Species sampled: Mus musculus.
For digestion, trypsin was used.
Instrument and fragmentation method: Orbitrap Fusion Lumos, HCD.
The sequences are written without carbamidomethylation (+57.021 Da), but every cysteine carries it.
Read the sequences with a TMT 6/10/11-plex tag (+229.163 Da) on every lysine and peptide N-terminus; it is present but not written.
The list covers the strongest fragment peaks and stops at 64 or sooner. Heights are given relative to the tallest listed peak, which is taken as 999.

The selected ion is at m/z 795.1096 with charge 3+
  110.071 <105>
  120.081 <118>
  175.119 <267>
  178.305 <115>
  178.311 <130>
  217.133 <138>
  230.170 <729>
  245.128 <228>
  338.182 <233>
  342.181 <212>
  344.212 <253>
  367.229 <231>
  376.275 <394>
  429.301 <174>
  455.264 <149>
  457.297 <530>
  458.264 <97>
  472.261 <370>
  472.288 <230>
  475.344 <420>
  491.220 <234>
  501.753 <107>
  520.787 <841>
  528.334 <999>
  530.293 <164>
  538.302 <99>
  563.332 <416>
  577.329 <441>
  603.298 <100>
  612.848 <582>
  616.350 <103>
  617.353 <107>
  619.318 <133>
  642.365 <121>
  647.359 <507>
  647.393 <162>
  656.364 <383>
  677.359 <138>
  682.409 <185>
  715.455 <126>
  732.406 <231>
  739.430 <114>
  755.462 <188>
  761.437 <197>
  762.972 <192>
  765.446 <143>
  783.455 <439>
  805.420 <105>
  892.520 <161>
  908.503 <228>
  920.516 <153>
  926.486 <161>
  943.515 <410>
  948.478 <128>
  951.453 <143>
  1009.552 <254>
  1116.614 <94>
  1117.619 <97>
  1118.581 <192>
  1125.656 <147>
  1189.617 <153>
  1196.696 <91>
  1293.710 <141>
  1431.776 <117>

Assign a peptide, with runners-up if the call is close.
NLAPGTHPPFLTFNGDVK - 0.99

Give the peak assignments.
H immonium	110.071
F immonium	120.081
whole tag	230.170
int PPF	342.181
b1	344.212
y1	376.275
a2	429.301
int PPFL	455.264
b2	457.297
y2	475.344
b3	528.334
y4	647.393
b5	682.409
y11²⁺	732.406
a6	755.462
y5	761.437
b6-H2O	765.446
b6	783.455
a7	892.520
y6	908.503
b7	920.516
y7	1009.552

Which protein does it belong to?
Chloride intracellular channel protein 5 (Clic5, Q8BXK9), residues 65 to 82.

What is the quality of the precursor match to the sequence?
Taking 795.1107 as the calculated m/z, the error equals -1.3 ppm.